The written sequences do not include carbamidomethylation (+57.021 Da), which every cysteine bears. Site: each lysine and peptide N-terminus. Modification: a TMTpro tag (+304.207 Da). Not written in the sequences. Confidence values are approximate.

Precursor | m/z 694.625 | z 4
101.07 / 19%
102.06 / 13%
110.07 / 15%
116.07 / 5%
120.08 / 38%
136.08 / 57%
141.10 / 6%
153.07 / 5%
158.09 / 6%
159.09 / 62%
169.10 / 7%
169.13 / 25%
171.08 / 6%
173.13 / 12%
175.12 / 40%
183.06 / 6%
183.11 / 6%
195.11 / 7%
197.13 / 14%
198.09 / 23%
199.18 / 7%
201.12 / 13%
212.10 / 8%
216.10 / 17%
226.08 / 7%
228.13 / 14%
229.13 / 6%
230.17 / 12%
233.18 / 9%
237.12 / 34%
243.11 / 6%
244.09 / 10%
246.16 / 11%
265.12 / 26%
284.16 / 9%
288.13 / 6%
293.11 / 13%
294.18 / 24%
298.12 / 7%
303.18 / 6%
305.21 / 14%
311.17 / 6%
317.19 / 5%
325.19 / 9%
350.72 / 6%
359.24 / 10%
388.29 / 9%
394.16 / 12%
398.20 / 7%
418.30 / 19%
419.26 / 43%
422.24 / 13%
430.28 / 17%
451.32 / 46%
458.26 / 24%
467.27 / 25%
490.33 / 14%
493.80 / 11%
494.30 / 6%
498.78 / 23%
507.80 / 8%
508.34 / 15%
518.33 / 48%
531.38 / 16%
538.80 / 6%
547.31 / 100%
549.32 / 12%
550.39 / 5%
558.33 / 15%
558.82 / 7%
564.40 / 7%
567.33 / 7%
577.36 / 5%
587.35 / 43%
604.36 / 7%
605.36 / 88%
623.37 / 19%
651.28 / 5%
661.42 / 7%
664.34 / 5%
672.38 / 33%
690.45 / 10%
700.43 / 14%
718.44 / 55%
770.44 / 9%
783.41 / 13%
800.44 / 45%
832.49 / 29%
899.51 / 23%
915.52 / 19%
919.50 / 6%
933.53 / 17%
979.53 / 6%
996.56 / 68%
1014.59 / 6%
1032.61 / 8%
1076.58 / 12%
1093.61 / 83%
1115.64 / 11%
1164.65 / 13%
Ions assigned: imm. Q at 101.07; imm. E at 102.06; imm. Y at 136.08; int AP-CO at 141.10; y1-NH3 at 158.09; imm. W at 159.09; int AP at 169.10; int PV-CO at 169.13; int SI-CO at 173.13; y1 at 175.12; int SI-H2O at 183.11; int PP at 195.11; int PV at 197.13; int NT-H2O at 198.09; int SI at 201.12; int NT at 216.10; int IN at 228.13; y2-NH3 at 229.13; int TY-CO at 237.12; int QN at 243.11; y2 at 246.16; int TY at 265.12; int YE at 293.11; intact tag at 305.21; int PVQ at 325.19; y3 at 359.24; int TYE at 394.16; b1 at 419.26; int PPVQ at 422.24; y4 at 430.28; a2 at 490.33; y9++ at 498.78; b2 at 518.33; y10-NH3++ at 538.80; y10++ at 547.31; a3 at 577.36; b3-H2O at 587.35; b3 at 605.36; int PPVQNQ at 664.34; y6 at 672.38; a4 at 690.45; b4-H2O at 700.43; b4 at 718.44; y7-NH3 at 783.41; y7 at 800.44; b5 at 832.49; y8 at 899.51; b6-H2O at 915.52; b6 at 933.53; y9-NH3 at 979.53; y9 at 996.56; b7-H2O at 1014.59; b7 at 1032.61; y10-NH3 at 1076.58; y10 at 1093.61; b8-H2O at 1115.64; y11 at 1164.65
First choice: NVSINTVTYEWAPPVQNQALAR - 99%
Modified residues: only the fixed ones; Elemental formula: C118[13C]7H196N32[15N]2O37; Theoretical neutral mass: 2774.4676 Da; Share of listed intensity explained: 73%; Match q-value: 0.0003; Protein: Testin (TES, Q9UGI8); Position in protein: 103-124; Order not shown by the fragments: T8-W11, N17-Q18

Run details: The sample was prepared from Homo sapiens. The sample: strain: PC3; fraction: 12. Cleaved with trypsin. Run on Q Exactive, fragmented with HCD.